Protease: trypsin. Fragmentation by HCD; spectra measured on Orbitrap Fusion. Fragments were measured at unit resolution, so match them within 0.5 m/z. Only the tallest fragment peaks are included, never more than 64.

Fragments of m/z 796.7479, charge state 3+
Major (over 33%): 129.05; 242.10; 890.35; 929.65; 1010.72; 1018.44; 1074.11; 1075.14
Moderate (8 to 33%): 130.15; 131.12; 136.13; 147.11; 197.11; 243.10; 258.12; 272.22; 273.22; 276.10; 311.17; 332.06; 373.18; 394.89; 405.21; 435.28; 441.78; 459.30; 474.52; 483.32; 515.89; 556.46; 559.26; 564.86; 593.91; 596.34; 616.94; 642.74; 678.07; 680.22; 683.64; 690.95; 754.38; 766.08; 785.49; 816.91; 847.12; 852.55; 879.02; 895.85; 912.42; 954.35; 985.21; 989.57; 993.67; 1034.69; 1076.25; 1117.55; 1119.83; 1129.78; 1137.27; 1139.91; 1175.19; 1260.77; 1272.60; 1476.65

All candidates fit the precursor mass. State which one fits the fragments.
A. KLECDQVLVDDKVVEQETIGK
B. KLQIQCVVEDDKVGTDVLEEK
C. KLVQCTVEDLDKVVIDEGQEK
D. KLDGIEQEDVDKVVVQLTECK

B, namely KLQIQCVVEDDKVGTDVLEEK.

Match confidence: secure
Peaks accounted for: 147.11 y1; 276.10 y2; 405.21 y3; 890.35 y8; 989.57 y9; 1117.55 y10; 559.26 y10^2; 373.18 y10^3; 616.94 y11^2; 1476.65 y13; 1074.11 y19^2; 242.10 b2; 483.32 b4; 912.42 b8; 129.05 y1-H2O; 258.12 y2-H2O